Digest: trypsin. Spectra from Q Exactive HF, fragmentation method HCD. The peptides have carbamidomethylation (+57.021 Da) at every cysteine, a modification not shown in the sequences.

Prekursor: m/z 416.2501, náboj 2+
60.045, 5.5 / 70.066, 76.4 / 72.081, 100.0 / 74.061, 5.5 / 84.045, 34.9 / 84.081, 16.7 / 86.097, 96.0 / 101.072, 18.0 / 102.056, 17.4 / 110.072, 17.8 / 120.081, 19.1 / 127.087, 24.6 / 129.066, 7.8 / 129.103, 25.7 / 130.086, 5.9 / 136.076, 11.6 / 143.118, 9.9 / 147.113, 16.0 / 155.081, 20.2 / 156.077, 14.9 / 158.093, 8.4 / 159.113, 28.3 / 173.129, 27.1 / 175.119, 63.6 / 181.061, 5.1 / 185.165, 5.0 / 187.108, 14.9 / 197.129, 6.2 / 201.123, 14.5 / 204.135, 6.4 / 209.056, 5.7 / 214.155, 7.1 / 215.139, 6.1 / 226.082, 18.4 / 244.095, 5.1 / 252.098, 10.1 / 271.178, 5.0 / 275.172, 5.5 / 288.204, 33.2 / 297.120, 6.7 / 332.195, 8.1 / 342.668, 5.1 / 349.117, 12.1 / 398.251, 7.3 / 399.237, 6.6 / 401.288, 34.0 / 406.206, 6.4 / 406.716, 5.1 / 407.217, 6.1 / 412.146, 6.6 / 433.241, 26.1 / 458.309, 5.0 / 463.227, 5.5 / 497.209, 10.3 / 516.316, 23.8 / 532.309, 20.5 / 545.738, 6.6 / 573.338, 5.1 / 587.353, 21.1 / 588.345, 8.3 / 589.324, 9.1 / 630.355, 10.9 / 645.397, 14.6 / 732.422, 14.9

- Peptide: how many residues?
  Peptide length = 8 residues.

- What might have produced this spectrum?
  VSLVTGQK
Assignment confidence: 99%
Next best: -

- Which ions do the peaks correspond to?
  60.045 is imm S; 72.081 is imm V; 74.061 is imm T; 84.045 is imm Q-NH3; 84.081 is imm K-NH3; 86.097 is imm L/I; 101.072 is imm Q; 129.103 is y1-H2O; 130.086 is y1-NH3; 147.113 is y1; 159.113 is a2; 187.108 is b2; 275.172 is y2; 332.195 is y3; 433.241 is y4; 532.309 is y5; 645.397 is y6; 732.422 is y7

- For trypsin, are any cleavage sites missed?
  Zero.

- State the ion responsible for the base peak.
  m/z 72.081, ion imm V, the immonium ion of valine.

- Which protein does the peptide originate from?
  ATP-dependent RNA helicase DDX51 (DDX51, Q8N8A6), residues 312 to 319.